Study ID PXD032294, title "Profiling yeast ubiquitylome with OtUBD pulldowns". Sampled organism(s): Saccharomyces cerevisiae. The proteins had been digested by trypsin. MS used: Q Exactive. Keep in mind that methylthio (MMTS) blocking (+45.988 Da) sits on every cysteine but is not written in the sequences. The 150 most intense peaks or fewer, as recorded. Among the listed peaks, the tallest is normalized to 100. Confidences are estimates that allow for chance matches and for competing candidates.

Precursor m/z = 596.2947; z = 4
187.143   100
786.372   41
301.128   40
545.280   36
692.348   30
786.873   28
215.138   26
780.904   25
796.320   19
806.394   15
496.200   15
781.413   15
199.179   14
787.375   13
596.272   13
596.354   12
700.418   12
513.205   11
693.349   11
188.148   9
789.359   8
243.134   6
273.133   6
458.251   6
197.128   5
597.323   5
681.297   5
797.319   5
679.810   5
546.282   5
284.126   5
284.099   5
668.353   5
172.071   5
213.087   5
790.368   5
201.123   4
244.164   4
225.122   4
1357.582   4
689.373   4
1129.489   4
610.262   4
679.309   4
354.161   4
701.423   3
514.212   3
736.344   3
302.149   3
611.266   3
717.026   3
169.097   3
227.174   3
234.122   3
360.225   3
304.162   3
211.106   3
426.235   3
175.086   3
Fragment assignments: 302.149: y2, 458.251: y3, 545.280: y4, 692.348: y5, 806.394: y6, 301.128: b2, 513.205: b4, 610.262: b5, 681.297: b6, 796.320: b7, 789.359: y6-NH3, 273.133: a2, 426.235: internal-PAKE, 496.200: internal-PDPAD, 514.212: b4 iso1, 546.282: y4 iso1, 611.266: b5 iso1, 693.349: y5 iso1, 790.368: y6-NH3 iso1, 797.319: b7 iso1
Proposed sequence: YHPDPADPAKELELNFSRPW - firm, 99%
Molecular formula: C110H156N28O32
Error: +2.4 ppm
Backbone bonds with an ion: 10 of 19
Source protein: Lysine--tRNA ligase, cytoplasmic (KRS1, P15180)
Taxon: Saccharomyces cerevisiae
Precursor neutral mass: 2381.150 Da
Order not shown by the fragments: Y1-H2, P3-D4, P8-L14, P19-W20